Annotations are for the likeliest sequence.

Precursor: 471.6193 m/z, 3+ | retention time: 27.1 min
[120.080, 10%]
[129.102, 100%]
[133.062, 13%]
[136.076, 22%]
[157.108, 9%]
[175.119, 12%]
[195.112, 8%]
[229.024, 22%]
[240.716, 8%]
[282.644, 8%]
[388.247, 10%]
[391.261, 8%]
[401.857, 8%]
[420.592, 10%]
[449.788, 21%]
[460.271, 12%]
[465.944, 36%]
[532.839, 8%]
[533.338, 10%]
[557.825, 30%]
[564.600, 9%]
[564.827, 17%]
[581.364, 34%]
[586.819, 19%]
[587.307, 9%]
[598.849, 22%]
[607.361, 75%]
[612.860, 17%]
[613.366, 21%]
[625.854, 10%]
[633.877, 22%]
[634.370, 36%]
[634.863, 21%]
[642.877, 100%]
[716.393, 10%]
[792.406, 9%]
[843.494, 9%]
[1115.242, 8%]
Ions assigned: 175.119 -> y1+ +R | 449.788 -> y7++ | 557.825 -> y9++ +TD | 607.361 -> y10++ +V | 642.877 -> y11++ +A | 157.108 -> y1-H2O+ | 598.849 -> y10-NH3++ | 633.877 -> y11-H2O++ | 634.370 -> y11-NH3++ | 465.944 -> precursor-NH3+++
Ranking: {"KAVTDLLGRRQR": 0.90}
Error: -0.8 ppm; Bond coverage: 5 of 11; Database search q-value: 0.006; Taxon: Homo sapiens; Observed mass: 1411.836 Da; Order taken from the database: T4-D5, L6-Q11

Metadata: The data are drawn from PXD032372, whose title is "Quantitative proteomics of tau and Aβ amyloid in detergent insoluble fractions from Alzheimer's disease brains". The sample was obtained from Homo sapiens. Proteins were cut into peptides with Lys-N. Measured on Orbitrap Eclipse (HCD).